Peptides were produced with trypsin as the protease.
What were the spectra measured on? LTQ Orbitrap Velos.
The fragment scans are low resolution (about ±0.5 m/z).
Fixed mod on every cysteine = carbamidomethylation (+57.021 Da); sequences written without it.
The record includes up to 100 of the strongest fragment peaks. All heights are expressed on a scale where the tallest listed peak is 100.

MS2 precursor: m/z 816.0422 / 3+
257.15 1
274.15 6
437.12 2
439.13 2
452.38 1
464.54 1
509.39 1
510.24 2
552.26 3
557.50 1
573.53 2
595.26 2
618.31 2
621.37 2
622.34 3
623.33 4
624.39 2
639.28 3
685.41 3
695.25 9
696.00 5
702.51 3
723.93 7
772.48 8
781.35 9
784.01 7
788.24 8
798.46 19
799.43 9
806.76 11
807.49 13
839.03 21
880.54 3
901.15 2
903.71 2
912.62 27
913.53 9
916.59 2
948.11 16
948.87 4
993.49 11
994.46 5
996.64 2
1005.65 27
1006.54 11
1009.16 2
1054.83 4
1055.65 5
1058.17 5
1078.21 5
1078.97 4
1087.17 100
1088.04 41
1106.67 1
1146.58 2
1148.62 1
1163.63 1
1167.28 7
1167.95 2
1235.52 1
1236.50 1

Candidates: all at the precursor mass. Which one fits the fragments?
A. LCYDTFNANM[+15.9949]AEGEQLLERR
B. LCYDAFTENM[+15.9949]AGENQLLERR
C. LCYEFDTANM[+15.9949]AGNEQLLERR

B = LCYDAFTENM[+15.9949]AGENQLLERR.

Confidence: almost certain
Ion assignments: 274.15 (b2+), 552.26 (b4+), 595.26 (a5+), 622.34 (b10-H2O++), 623.33 (b5+), 624.39 (b5+ isotope), 695.25 (b12++), 723.93 (y12++), 788.24 (y13++), 839.03 (y14++), 912.62 (y15++), 948.11 (y16++), 996.64 (y17-H2O++), 1005.65 (y17++), 1087.17 (y18++), 1167.28 (y19++)